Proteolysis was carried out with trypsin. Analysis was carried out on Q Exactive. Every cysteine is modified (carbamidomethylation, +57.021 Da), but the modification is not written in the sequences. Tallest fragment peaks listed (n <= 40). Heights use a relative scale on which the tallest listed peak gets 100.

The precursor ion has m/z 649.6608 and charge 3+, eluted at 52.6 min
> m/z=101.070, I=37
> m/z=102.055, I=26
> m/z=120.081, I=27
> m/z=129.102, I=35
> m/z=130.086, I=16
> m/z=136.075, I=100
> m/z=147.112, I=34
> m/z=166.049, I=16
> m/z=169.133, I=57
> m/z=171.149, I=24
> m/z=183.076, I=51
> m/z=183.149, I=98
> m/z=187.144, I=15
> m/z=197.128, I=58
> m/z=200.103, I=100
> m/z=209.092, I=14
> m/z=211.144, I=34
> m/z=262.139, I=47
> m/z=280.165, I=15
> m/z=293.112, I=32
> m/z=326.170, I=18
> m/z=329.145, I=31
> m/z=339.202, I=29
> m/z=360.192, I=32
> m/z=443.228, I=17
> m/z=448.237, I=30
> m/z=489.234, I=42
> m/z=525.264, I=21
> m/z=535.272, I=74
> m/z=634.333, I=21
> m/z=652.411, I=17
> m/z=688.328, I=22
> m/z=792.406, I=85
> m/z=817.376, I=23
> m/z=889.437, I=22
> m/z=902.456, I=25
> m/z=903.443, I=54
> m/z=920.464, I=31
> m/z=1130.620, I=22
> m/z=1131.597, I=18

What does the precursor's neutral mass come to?
Evaluating 3 × (m/z − 1.00728) gives 1945.961 Da.

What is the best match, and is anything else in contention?
AQEPVYEPLQGTVSSVDK
Conf.: 99%
Lower-ranked matches: none close

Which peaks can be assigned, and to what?
101.070 → immonium Q
102.055 → immonium E
129.102 → y1-H2O
130.086 → y1-NH3
136.075 → immonium Y
147.112 → y1
169.133 → int. PV-CO
183.076 → b2-NH3
183.149 → int. PL-CO
197.128 → int. PV
200.103 → b2
211.144 → int. PL
262.139 → y2
293.112 → int. YE
326.170 → int. EPV
329.145 → b3
339.202 → int. PLQ
360.192 → int. PVY
448.237 → y4
489.234 → int. EPVY
525.264 → b5
535.272 → y5
634.333 → y6
688.328 → b6
792.406 → y8
817.376 → b7
902.456 → y9-H2O
903.443 → y9-NH3
920.464 → y9

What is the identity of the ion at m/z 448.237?
Peak at m/z 448.237, assigned y4: the last 4 residues (SVDK), charge 1+.

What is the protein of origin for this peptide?
S-adenosyl-l-methionine hydroxide adenosyltransferase C-terminal domain-containing protein (HMPREF9195_00383, A0AA87TH62, Treponema medium), residues 31 to 48.